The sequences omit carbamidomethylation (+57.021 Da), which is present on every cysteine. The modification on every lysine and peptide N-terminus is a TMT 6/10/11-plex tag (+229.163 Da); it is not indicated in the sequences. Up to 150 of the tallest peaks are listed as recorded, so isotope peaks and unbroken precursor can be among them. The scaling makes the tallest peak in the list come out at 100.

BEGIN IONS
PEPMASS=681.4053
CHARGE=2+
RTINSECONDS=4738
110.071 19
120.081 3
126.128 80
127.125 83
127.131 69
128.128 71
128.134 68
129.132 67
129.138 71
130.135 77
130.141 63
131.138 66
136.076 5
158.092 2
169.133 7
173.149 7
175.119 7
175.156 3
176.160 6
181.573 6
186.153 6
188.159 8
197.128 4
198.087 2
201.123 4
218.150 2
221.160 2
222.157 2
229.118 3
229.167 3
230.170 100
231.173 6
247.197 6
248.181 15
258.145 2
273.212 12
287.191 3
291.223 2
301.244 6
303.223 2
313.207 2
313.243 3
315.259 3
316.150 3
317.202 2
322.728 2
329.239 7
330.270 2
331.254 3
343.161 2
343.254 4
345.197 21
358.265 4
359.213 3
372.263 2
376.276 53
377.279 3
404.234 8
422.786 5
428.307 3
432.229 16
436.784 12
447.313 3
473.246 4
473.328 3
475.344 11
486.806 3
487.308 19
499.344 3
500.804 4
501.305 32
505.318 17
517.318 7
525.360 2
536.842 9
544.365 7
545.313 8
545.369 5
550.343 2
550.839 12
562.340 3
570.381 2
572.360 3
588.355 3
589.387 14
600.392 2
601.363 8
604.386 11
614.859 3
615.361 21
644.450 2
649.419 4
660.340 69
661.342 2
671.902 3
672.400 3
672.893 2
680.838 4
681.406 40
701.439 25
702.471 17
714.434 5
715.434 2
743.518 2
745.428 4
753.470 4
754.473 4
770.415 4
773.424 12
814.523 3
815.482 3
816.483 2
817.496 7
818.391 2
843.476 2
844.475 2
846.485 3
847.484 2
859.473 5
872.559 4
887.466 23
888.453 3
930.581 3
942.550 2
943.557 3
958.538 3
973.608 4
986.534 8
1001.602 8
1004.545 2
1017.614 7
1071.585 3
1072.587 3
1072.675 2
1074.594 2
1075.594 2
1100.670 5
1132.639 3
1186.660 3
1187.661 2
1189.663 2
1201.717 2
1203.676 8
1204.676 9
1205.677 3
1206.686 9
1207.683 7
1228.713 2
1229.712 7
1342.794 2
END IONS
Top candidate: DSLDINVK
Assignment confidence: 0.99
Calculated mass: 1360.7968 Da
Error: -0.5 ppm
From protein: Endophilin-A3 (Sh3gl3, Q62421)
Protein positions: 129-136
Order not shown by the fragments: none
Ion assignments: 230.170 intact tag, 127.125 reporter, 126.128 reporter, 130.135 reporter, 128.128 reporter, 129.138 reporter, 660.340 b(4), 127.131 reporter, 128.134 reporter, 129.132 reporter, 131.138 reporter, 130.141 reporter, 376.276 y(1), 681.406 parent++, 887.466 b(6), 345.197 b(1), 702.471 y(4), 432.229 b(2), 589.387 y(3), 773.424 b(5), 475.344 y(2), 545.313 b(3), 986.534 b(7), 404.234 a(2), 517.318 a(3), 817.496 y(5), 1017.614 y(7), 231.173 intact tag isotope, 859.473 a(6), 358.265 y(1)-H2O, 745.428 a(5), 958.538 a(7), 377.279 y(1) isotope, 572.360 y(3)-NH3, 316.150 internal SLD, 930.581 y(6), 672.893 parent-NH3++, 343.161 internal DIN, 661.342 b(4) isotope, 317.202 a(1)
Likely also present: GKVEEVELPVEK (3+, m/z 681.75): 505.318 y(2), 604.386 y(3), 644.450 b(2), 701.439 y(4), 743.518 b(3), 814.523 y(5), 872.559 b(4), 1001.602 b(5), 1100.670 b(6), 1229.712 b(7), 1342.794 b(8)

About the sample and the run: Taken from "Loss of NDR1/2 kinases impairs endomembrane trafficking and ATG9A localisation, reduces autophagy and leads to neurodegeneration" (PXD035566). The sample comes from Mus musculus. Sample details: strain: C57BL/6J background; material: hippocampus; time: postnatal day 20; extract: total proteome (phospho-enrichment flow-through), high-pH reversed-phase fraction; tmt mix: 5 control and 5 Ndr1/2 double knockout hippocampi; fraction: high-pH fraction 4. Proteins were digested with trypsin. MS instrument: Orbitrap Eclipse | fragmentation: HCD.